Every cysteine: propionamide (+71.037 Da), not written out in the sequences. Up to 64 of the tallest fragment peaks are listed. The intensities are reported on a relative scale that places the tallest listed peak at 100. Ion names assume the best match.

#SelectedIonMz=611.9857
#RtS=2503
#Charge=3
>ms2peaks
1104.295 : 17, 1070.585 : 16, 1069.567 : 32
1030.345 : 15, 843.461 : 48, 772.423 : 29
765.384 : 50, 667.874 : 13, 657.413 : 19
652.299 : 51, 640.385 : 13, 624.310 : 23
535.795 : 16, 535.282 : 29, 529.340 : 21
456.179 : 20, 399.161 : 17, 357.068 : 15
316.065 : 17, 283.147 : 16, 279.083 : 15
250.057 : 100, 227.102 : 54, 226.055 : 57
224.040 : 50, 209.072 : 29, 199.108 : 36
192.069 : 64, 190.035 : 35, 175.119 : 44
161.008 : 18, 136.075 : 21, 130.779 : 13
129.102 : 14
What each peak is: 175.119 y1, 399.161 b4, 456.179 b5, 529.340 y4, 535.282 y9 2+, 624.310 a7, 640.385 y5-NH3, 652.299 b7, 657.413 y5, 765.384 b8, 772.423 y6, 843.461 y7, 1069.567 y9
Matches:
- SSSHGPVLPEADQQILR | 99%
Calculated monoisotopic mass: 1832.9381 Da
Precursor mass error: -1.5 ppm
Share of listed intensity explained: 39%
Backbone bonds with an ion: 9 of 16
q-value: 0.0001
Source protein: Autophagy-related protein 2 homolog B (Atg2b, Q80XK6)
Residues: 1393-1409
Organism: Mus musculus
Observed mass: 1832.935 Da
Residues whose order the peaks leave open: S1-H4, P6-V7, P9-E10, Q14-L16

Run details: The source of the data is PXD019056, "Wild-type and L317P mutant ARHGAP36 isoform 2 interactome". Species sampled: Mus musculus. Sample conditions: strain: NIH-3T3; material: fibroblast cells; treatment: retroviral transduction of ARHGAP36-LAP; time: 24 hours after transduction; medium: DMEM with 10% calf serum; extract: LAP tandem affinity purification (anti-GFP and S-protein beads), on-bead digest. Digestion: trypsin.